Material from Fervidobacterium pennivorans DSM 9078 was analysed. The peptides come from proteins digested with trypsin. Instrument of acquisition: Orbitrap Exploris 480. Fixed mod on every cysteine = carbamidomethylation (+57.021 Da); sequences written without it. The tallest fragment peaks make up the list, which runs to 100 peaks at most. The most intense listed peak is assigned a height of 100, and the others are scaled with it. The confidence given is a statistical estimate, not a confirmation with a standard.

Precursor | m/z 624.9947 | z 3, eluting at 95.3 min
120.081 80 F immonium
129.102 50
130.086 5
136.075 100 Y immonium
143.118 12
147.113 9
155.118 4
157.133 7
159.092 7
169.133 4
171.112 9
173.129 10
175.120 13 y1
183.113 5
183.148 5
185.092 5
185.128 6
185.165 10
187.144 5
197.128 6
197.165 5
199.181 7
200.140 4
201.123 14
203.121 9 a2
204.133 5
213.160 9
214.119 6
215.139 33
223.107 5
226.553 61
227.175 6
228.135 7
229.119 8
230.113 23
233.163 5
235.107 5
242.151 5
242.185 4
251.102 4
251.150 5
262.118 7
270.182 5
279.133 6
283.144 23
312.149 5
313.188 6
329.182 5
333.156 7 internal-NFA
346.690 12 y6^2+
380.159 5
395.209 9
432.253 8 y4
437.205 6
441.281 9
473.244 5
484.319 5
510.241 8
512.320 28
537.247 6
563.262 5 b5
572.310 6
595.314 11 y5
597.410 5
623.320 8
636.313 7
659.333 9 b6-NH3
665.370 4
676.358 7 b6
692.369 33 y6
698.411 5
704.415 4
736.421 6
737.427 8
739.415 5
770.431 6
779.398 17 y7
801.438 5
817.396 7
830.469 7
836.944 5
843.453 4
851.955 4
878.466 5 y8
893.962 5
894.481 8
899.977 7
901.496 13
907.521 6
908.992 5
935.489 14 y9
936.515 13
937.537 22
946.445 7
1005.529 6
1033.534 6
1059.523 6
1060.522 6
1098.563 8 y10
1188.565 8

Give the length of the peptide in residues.
A total of 17 residues.

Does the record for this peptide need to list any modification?
No, nothing to report.

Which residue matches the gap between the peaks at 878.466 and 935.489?
The distance between the peaks is 57.023, which fits the residue mass of glycine (G), 57.021.

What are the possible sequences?
MVNFAIVYGVSPYGLSR (prob. 99%)

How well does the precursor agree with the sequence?
The calculated m/z is 624.9941, so the error is +1.0 ppm.